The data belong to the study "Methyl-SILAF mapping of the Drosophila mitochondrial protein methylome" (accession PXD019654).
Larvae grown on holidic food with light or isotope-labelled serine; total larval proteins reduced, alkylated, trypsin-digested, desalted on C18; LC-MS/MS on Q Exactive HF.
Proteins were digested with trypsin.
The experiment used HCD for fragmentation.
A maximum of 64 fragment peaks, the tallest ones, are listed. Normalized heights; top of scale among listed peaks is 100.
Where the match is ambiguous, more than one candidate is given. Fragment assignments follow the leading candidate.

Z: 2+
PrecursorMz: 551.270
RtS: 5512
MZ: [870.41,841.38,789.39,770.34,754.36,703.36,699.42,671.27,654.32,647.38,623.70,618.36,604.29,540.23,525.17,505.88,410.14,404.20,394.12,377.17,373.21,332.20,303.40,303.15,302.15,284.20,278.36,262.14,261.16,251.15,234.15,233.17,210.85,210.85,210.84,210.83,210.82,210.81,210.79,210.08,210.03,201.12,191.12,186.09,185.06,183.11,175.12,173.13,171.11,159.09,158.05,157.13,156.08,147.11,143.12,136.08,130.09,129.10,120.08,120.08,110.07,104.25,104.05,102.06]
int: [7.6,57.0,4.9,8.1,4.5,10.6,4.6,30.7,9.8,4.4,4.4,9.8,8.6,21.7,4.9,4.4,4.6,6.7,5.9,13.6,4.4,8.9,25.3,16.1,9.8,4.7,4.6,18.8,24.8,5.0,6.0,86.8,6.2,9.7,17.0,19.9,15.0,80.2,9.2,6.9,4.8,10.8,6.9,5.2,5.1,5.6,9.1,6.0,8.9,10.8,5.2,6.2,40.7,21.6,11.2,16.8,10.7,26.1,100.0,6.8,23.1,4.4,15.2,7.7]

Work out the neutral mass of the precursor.
Mass (neutral) 1100.525 Da, computed as (m/z − 1.00728) × 2.

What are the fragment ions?
104.05  immonium M
120.08  immonium F
129.10  y1-H2O
130.09  y1-NH3
136.08  immonium Y
143.12  int AV-CO
147.11  y1
171.11  int AV
233.17  a2
261.16  b2
262.14  y2
284.20  int IAV
302.15  int AVM
332.20  b3
377.17  y3
394.12  int YDD
410.14  int MYD
525.17  int MYDD
540.23  y4
671.27  y5
770.34  y6
841.38  y7

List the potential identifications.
{"FIAVMYDDK": "very strong"}

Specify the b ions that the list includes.
b2 and b3.

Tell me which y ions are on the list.
y1, y2, y3, y4, y5, y6 and y7.

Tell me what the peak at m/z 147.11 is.
mz=147.11; ion=y1; description=the last residue (K), charge 1+